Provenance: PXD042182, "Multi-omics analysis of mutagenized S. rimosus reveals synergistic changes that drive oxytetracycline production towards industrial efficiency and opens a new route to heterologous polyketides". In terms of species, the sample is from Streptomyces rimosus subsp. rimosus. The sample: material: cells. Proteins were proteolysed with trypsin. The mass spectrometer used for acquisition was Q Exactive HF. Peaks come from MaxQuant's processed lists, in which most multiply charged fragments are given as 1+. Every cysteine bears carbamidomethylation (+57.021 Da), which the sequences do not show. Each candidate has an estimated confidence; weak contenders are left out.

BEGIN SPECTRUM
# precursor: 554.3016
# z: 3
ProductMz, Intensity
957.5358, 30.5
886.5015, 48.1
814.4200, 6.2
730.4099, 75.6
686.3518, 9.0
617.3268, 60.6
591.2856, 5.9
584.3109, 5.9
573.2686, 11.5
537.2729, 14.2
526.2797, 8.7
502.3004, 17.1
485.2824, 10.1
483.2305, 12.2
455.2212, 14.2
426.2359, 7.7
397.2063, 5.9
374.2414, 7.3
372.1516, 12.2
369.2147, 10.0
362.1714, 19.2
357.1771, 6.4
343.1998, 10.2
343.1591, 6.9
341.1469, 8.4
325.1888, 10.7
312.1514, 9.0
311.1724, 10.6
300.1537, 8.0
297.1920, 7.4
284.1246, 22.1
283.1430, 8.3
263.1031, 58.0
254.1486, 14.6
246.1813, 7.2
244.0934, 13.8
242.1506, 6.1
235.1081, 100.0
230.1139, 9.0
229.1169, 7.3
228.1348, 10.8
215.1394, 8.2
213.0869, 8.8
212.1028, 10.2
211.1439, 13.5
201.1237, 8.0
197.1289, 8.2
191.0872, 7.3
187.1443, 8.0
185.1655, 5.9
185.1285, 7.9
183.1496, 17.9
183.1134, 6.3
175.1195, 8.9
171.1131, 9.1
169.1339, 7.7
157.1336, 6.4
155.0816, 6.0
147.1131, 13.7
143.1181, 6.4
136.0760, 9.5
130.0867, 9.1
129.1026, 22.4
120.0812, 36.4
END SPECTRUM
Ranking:
1. DFVAGTLAGVLDQQVK: very strong, 99%
Mods: none
Molecular formula: C74H121N19O24
Calculated mass: 1659.8832 Da
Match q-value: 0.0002
Protein match: Alanine dehydrogenase (SRIMR7_37745, A0ABY3ZEW4)
Position in protein: 270-285
Organism: Streptomyces rimosus
Observed mass: 1659.883 Da
Marked peaks:
120.0812	imm F
129.1026	y(1)-H2O
130.0867	y(1)-NH3
143.1181	int(VA-CO)
147.1131	y(1)
157.1336	int(LA-CO)
171.1131	int(VA)
185.1285	int(LA)
187.1443	int(TL-CO)
197.1289	int(TL-H2O)
201.1237	int(LD-CO)
212.1028	int(AGT-H2O)
215.1394	int(TL)
228.1348	int(QV)
229.1169	int(LD)
230.1139	int(AGT)
235.1081	a(2)
242.1506	int(LAG)
244.0934	int(DQ)
246.1813	y(2)
263.1031	b(2)
343.1998	int(AGTL)
357.1771	int(LDQ)
362.1714	b(3)
372.1516	int(DQQ)
374.2414	y(3)
502.3004	y(4)
573.2686	b(6)-H2O
617.3268	y(5)
686.3518	b(7)-H2O
730.4099	y(6)
886.5015	y(8)
957.5358	y(9)